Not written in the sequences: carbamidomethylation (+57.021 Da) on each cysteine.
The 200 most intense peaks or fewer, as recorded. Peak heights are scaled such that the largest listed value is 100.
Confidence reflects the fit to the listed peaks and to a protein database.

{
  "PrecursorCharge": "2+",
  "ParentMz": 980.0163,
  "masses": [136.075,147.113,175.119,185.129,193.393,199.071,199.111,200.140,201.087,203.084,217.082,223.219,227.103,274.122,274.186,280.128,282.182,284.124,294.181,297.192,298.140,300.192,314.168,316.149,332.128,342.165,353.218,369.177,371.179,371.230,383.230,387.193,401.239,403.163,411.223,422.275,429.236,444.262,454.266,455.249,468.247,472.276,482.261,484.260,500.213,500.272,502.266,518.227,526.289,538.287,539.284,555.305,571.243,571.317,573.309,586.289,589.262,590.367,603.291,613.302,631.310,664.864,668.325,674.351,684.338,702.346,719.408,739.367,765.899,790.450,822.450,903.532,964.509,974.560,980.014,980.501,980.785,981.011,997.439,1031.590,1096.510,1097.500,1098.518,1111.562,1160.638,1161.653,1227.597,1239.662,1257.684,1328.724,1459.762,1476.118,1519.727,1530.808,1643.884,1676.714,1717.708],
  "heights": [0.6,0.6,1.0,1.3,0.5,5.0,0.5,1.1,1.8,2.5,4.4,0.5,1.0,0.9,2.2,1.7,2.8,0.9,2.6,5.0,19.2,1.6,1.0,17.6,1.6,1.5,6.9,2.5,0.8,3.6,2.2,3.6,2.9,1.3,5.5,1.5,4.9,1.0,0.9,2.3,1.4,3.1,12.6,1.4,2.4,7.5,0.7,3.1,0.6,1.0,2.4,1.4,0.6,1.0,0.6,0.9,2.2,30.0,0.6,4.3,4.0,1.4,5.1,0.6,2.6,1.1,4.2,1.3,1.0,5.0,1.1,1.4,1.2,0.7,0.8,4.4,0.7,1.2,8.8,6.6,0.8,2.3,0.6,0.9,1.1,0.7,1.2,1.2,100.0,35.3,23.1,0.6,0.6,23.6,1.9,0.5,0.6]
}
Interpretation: ESVIAMAPEGALAEPAKFK [99%]
PTMs: none
Monoisotopic mass: 1958.0183 Da
Precursor mass error: -0.1 ppm
Bond coverage: 16 of 18
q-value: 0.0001
Source protein: Glucose/ribitol dehydrogenase family protein (sdr-1, A0A060HH82)
Location: 480-498
Taxon: Nitrososphaera viennensis
Assignments:
147.113: y1
185.129: internal IA
199.071: b2-18
200.140: internal AK
201.087: internal AE
203.084: internal AM
217.082: b2
227.103: internal PE
274.122: internal AMA
282.182: internal SVI-18
284.124: internal PEG
294.181: y2
297.192: internal PAK
298.140: b3-18
300.192: internal SVI
316.149: b3
369.177: internal AEPA
371.230: internal SVIA
401.239: a4
411.223: b4-18
422.275: y3
429.236: b4
444.262: internal PAKF
468.247: internal PEGAL
472.276: a5
482.261: b5-18
500.272: b5
539.284: internal PEGALA
590.367: y5
613.302: b6-18
631.310: b6
664.864: y13^2
674.351: a7
684.338: b7-18
702.346: b7
719.408: y6
765.899: y15^2
790.450: y7
822.450: y16^2
903.532: y8
974.560: y9
980.014: parent^2
1031.590: y10
1160.638: y11
1239.662: y12-18
1257.684: y12
1328.724: y13
1459.762: y14
1530.808: y15
1643.884: y16

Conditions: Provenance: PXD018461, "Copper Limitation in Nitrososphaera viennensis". The sample was obtained from Nitrososphaera viennensis EN76. Sample conditions: strain: EN76; material: cells; treatment: copper limitation (TETA chelator); time: 13 days; extract: TRIzol protein extract. The protease used was trypsin. Note that the instrument was Q Exactive Plus. Where isotope peaks gave a fragment's charge, it was converted to its singly charged m/z.